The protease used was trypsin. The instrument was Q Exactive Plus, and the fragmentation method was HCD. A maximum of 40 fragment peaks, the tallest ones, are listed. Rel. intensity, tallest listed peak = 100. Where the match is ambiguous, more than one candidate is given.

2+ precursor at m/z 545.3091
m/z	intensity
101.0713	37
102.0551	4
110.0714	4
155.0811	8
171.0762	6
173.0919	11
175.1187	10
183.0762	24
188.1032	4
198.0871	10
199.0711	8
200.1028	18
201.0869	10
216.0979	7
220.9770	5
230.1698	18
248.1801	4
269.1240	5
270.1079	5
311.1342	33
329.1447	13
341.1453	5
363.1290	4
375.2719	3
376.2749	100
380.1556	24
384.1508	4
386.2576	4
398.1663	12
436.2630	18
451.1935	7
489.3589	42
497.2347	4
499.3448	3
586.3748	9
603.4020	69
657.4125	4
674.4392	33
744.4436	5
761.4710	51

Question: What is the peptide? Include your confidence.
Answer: EAQSANIK[TMT6plex], probability 0.99

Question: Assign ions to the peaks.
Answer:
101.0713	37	Imm-Q
102.0551	4	a_1
110.0714	4	unassigned
155.0811	8	unassigned
171.0762	6	unassigned
173.0919	11	a_2
175.1187	10	unassigned
183.0762	24	b_2-H2O
188.1032	4	internal-QS-CO
198.0871	10	internal-QS-H2O
199.0711	8	unassigned
200.1028	18	internal-AQ
201.0869	10	b_2
216.0979	7	internal-QS
220.9770	5	unassigned
230.1698	18	tag ion
248.1801	4	unassigned
269.1240	5	unassigned
270.1079	5	unassigned
311.1342	33	b_3-H2O
329.1447	13	b_3
341.1453	5	unassigned
363.1290	4	unassigned
375.2719	3	unassigned
376.2749	100	y_1
380.1556	24	unassigned
384.1508	4	unassigned
386.2576	4	unassigned
398.1663	12	b_4-H2O
436.2630	18	y_6-H2O^2+
451.1935	7	unassigned
489.3589	42	y_2
497.2347	4	unassigned
499.3448	3	unassigned
586.3748	9	y_3-NH3
603.4020	69	y_3
657.4125	4	y_4-NH3
674.4392	33	y_4
744.4436	5	y_5-NH3
761.4710	51	y_5